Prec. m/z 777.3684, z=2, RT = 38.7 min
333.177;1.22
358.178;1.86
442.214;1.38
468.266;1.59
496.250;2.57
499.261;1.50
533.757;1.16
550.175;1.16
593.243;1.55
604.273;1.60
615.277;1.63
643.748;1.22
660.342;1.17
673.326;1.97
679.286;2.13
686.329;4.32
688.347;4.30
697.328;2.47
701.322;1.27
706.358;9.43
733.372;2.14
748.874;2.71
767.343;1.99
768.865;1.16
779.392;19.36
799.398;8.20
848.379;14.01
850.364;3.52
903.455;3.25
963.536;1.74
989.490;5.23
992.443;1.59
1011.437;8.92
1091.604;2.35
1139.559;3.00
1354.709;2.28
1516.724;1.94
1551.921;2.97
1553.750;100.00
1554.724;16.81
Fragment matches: b3 at 358.178; b6-H2O at 688.347; b6 at 706.358; prec-NH3^2 at 768.865; y7 at 848.379; y8 at 1011.437
Potential peptides:
* (pyro)-QVFGKYPMMNAER, high
Mods: cyclisation to pyroglutamate on the N-terminus
Calculated monoisotopic mass: 1552.7167 Da
Precursor mass error: +3.6 ppm
Share of listed intensity explained: 16%
Protein: TonB-linked outer membrane protein, SusC/RagA family (SAMN05444388_11739, A0A1M5VFT2)
Measured neutral mass: 1552.722 Da
Order not fixed by the main ion series: Q1-F3, G4-K5, P7-R13

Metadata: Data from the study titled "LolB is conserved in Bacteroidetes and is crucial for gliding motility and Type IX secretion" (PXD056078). Sample: Flavobacterium johnsoniae. Enzyme used for proteolysis: trypsin. The instrument used was timsTOF Pro.